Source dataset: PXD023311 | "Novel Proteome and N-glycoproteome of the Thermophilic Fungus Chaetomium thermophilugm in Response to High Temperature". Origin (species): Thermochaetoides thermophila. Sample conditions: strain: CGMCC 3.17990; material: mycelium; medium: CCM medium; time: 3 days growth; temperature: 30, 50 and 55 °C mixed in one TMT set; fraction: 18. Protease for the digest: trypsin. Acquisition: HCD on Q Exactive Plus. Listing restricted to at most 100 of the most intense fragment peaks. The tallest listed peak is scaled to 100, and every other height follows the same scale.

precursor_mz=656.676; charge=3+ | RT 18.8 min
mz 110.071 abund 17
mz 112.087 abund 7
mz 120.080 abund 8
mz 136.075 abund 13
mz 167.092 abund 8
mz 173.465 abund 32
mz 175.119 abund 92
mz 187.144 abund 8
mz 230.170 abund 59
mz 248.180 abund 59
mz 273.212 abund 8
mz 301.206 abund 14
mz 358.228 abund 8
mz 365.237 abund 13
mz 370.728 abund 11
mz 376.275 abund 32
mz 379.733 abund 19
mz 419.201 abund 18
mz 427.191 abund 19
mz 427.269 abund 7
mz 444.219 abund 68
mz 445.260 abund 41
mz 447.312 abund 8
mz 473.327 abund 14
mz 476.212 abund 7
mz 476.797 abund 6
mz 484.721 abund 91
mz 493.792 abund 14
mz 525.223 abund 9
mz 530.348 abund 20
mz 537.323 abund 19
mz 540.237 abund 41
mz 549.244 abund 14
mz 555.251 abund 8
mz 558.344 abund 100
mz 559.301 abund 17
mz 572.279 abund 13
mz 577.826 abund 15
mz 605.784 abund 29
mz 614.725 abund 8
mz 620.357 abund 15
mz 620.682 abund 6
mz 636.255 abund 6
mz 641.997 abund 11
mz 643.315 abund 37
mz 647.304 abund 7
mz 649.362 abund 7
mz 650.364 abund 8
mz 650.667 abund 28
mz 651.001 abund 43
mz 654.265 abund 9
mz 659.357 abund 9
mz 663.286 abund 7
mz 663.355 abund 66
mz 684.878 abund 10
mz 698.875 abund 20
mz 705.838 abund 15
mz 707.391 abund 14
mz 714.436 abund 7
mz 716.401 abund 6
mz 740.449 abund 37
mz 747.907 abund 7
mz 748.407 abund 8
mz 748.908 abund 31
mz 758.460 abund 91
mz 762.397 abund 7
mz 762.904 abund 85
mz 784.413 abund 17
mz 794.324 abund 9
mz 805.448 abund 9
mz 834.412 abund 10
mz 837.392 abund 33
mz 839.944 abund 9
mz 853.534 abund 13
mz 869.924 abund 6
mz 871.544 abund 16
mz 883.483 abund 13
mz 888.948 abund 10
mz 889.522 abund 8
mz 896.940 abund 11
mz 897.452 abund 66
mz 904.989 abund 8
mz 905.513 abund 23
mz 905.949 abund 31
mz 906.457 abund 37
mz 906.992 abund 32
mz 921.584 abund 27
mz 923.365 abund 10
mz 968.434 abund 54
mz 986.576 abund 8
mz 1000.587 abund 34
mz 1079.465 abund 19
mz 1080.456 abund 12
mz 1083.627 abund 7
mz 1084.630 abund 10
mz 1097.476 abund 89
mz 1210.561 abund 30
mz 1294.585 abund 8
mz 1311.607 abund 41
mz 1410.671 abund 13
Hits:
1. [+229.1629]-AGSIVTIEMH[+57.0215]AQPGDR - 0.90
Modified residues: a TMT 6/10/11-plex tag on the N-terminus and carbamidomethylation on H10; Chemical formula: C80[13C]4H139N24[15N]O27S; Bond coverage: 14 of 15; Source protein: lytic cellulose monooxygenase (C4-dehydrogenating) (CTHT_0022130, G0S408); Position in protein: 72-87; Species: Chaetomium thermophilum; Neutral mass: 1967.006 Da; Order not shown by the fragments: P13-G14
Peaks accounted for: 175.119: y1 | 444.219: y4 | 572.279: y5 | 643.315: y6 | 837.392: y7 | 419.201: y7^2+ | 968.434: y8 | 484.721: y8^2+ | 1097.476: y9 | 549.244: y9^2+ | 1210.561: y10 | 605.784: y10^2+ | 1311.607: y11 | 1410.671: y12 | 705.838: y12^2+ | 834.412: y15^2+ | 301.206: b1 | 358.228: b2 | 445.260: b3 | 558.344: b4 | 758.460: b6 | 871.544: b7 | 1000.587: b8 | 663.355: b10^2+ | 698.875: b11^2+ | 762.904: b12^2+ | 839.944: b14^2+ | 897.452: b15^2+ | 427.191: y4-NH3 | 555.251: y5-NH3 | 476.212: y8-NH3^2+ | 1079.465: y9-H2O | 1080.456: y9-NH3 | 540.237: y9-H2O^2+ | 1294.585: y11-NH3 | 647.304: y11-H2O^2+ | 740.449: b6-H2O | 853.534: b7-H2O | 888.948: b15-NH3^2+ | 273.212: a1 | 530.348: a4 | 650.667: precursor-H2O^3+ | 651.001: precursor-NH3^3+ | 525.223: internal MH[+57.0215]AQ | 110.071: immonium H | 112.087: immonium R-NH3 | 230.170: tag ion